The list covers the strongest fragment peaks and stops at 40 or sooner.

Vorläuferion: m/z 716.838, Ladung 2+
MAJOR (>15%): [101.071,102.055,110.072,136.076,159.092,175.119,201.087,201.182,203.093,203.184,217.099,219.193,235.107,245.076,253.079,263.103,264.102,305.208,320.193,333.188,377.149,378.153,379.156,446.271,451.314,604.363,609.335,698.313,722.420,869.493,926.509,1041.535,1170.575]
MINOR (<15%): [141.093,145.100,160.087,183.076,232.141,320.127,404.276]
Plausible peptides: {"FDEDGFLYITGR": "secure, 99%"}
PTMs: none
Elemental formula: C66H93N15O21
Calculated monoisotopic mass: 1431.6670 Da
Matched intensity: 38%
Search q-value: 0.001
Organism: Penaeus vannamei
Precursor neutral mass: 1431.661 Da
Residues whose order the peaks leave open: F1-D2
Peaks accounted for:
175.119	y1
232.141	y2
333.188	y3
446.271	y4
609.335	y5
722.420	y6
869.493	y7
926.509	y8
1041.535	y9
1170.575	y10
263.103	b2
235.107	a2
102.055	Imm-E
136.076	Imm-Y

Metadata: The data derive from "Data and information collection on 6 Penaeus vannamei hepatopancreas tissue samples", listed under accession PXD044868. The biological material was derived from Penaeus vannamei. Digestion protease: trypsin. The data come from Q Exactive HF.